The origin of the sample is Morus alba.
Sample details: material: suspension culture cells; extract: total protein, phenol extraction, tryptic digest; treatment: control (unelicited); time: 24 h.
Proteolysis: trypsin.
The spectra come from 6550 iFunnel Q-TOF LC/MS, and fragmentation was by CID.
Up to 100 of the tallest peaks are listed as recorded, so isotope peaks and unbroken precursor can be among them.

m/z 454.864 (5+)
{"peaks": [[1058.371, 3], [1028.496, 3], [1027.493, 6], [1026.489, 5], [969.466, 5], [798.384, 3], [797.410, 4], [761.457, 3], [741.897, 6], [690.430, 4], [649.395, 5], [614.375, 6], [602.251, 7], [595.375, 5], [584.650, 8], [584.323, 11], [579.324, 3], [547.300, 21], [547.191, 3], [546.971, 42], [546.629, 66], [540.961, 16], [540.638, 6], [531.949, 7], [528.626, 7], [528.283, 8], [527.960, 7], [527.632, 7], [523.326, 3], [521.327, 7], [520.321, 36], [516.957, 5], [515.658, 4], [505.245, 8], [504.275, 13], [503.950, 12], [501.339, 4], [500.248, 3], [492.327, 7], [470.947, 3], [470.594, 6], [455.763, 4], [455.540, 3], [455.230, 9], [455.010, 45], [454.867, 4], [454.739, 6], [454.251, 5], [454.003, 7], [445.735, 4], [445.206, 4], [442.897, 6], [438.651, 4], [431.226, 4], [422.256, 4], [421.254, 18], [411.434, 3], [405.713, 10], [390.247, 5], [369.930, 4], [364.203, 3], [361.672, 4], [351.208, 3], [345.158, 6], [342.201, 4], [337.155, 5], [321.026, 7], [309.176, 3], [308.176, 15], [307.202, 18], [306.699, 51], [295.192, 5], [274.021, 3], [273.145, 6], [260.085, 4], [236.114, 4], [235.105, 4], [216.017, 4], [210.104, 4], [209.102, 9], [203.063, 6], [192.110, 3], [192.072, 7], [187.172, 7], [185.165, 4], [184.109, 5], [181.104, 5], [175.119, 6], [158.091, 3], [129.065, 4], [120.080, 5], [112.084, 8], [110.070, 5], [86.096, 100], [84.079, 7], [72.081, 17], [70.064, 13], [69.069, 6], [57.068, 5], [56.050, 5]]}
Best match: AHVIVIGATNRPNSIDPALRR
Confidence: 90%
Other contenders: none in contention
Mods: none
Molecular formula: C98H168N34O28
Calculated mass: 2269.2767 Da
Bond coverage: 9 of 20
What each peak is: 175.12 [y1]; 306.70 [y5^2]; 503.95 [y13^3]; 527.63 [y14^3]; 546.63 [y15^3]; 584.32 [y16^3]; 209.10 [b2]; 308.18 [b3]; 421.25 [b4]; 520.32 [b5]; 690.43 [b7]; 761.46 [b8]; 158.09 [y1-NH3]; 595.38 [y5-NH3]; 181.10 [a2]; 492.33 [a5]; 129.07 [int. GA]; 70.06 [immonium P]; 72.08 [immonium V]; 86.10 [immonium L/I]; 110.07 [immonium H]; 307.20 [y5^2 iso1]; 422.26 [b4 iso1]; 521.33 [b5 iso1]